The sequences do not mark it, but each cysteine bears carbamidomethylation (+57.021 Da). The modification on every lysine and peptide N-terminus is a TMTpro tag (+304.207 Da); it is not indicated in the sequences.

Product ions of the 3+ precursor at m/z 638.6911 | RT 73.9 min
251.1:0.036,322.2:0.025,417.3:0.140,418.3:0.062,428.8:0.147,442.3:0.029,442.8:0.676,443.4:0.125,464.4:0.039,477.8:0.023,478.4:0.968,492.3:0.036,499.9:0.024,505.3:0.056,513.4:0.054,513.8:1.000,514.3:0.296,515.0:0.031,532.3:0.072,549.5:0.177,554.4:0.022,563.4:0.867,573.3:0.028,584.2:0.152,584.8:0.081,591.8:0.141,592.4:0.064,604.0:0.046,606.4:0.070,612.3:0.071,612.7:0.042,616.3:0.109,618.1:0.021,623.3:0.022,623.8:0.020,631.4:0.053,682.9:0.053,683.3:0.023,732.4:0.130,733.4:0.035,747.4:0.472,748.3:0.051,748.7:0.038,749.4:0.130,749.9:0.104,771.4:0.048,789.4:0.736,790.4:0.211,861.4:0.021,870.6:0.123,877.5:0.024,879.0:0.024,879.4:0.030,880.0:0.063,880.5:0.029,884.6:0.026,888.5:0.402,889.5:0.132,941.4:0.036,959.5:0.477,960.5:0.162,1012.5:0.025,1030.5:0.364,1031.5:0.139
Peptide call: LSELHAAVGTVDLER - confident
Modified residues: only the fixed ones; Formula: C77[13C]7H141N21[15N]2O27; Theoretical neutral mass: 1913.0543 Da; Precursor error: -1.5 ppm; Explained intensity: 80%; Backbone bonds with an ion: 11 of 14; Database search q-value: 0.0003; Source protein: Aminotransferase, DegT family (KY5_6967c, A0A291QKK9); Protein's organism: Streptomyces formicae
Peak identities:
| m/z | ion |
|---|---|
| 417.3 | y3 |
| 442.8 | b5(2+) |
| 478.4 | b6(2+) |
| 505.3 | b2 |
| 513.8 | b7(2+) |
| 532.3 | y4 |
| 563.4 | b8(2+) |
| 584.2 | y11(2+) |
| 591.8 | b9(2+) |
| 606.4 | a3 |
| 616.3 | b3-H2O |
| 631.4 | y5 |
| 732.4 | y6 |
| 733.4 | y6 13C |
| 747.4 | b4 |
| 748.3 | b4 13C |
| 749.4 | b12(2+) or y14(2+) |
| 771.4 | y7-H2O |
| 789.4 | y7 |
| 790.4 | y7 13C |
| 870.6 | b14(2+) |
| 884.6 | b5 |
| 888.5 | y8 |
| 889.5 | y8 13C |
| 959.5 | y9 |
| 960.5 | y9 13C |
| 1012.5 | y10-H2O |
| 1030.5 | y10 |
| 1031.5 | y10 13C |

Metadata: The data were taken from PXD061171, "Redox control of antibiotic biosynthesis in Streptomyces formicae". The sample was sourced from Streptomyces formicae. Experimental condition: material: whole-cell biomass; medium: SFM agar; time: 5 days growth. Proteins were subjected to digestion with trypsin. Which instrument and fragmentation? Orbitrap Eclipse and CID. MS2 resolution: low (0.5 m/z tolerance).